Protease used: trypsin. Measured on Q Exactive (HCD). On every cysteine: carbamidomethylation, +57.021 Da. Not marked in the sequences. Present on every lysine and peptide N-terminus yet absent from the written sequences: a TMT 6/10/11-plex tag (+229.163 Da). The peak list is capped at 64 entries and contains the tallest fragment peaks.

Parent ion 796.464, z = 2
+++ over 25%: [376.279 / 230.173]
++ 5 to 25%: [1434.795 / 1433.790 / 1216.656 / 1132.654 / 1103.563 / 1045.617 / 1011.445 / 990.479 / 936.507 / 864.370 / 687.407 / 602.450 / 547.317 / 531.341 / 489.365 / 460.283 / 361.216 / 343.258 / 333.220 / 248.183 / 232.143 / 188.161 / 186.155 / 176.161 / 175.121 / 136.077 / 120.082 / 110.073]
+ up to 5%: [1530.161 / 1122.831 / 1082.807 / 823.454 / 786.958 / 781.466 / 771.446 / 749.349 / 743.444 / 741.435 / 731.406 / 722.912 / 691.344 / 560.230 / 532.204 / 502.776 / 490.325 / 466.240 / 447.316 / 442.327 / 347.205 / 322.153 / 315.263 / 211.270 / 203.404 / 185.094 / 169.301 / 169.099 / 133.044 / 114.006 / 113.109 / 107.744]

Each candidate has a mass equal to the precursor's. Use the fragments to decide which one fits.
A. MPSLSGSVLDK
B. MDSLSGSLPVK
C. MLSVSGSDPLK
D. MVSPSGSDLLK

Candidate D.

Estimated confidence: near certain, 99%
Fragment annotation:
mz,ion
376.279,y1+ +K
489.365,y2+ +L
602.450,y3+ +L
1045.617,y8+
1132.654,y9+ +S
361.216,b1+ +M
460.283,b2+ +V
547.317,b3+ +S
731.406,b5+ +PS
990.479,b8+ +GSD
1103.563,b9+ +L
1216.656,b10+ +L
333.220,a1+
230.173,tag ion